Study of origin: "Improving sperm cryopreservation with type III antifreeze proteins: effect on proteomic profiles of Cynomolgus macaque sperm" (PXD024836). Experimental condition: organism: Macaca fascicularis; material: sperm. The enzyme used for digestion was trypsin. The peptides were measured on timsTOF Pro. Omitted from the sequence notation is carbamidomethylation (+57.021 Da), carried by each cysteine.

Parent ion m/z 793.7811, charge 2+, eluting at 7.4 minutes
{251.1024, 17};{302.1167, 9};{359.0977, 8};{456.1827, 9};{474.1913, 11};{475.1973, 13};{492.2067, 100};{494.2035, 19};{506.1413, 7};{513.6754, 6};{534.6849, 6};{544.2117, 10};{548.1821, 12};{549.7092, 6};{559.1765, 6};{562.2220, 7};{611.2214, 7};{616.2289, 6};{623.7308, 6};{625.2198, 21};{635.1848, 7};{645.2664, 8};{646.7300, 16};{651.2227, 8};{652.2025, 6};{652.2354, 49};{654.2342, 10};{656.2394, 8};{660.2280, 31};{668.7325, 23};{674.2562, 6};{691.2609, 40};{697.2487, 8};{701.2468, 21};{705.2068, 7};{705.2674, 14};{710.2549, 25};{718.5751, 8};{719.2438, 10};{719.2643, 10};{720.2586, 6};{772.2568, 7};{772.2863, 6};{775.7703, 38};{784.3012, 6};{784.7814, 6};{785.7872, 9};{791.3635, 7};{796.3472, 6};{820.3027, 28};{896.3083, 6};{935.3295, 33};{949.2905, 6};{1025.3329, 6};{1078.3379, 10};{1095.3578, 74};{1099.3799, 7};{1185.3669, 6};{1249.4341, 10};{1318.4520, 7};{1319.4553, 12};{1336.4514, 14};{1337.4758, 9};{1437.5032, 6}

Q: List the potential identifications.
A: GKDTCEEDCPGSTM
Est. probability: 99%
Also possible: none

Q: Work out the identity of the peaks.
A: 251.1024 = y2 +TM, 492.2067 = y5 +PGS, 652.2354 = y6 +C, 896.3083 = y8 +ED, 1025.3329 = y9 +E, 1185.3669 = y10 +C, 562.2220 = b5, 691.2609 = b6 +E, 820.3027 = b7 +E, 935.3295 = b8 +D, 1095.3578 = b9 +C, 548.1821 = b9++, 1249.4341 = b11 +PG, 625.2198 = b11++, 1336.4514 = b12 +S, 668.7325 = b12++, 1437.5032 = b13 +T, 719.2643 = b13++, 474.1913 = y5-H2O, 544.2117 = b5-H2O, 1078.3379 = b9-NH3, 1318.4520 = b12-H2O, 660.2280 = b12-NH3++, 710.2549 = b13-H2O++, 784.7814 = prec-H2O++

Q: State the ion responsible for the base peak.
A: The peak at m/z 492.2067 is the ion y5, which here means the last 5 residues (PGSTM), charge 1+.

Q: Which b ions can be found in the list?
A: b5, b6, b7, b8, b9, b11, b12 and b13.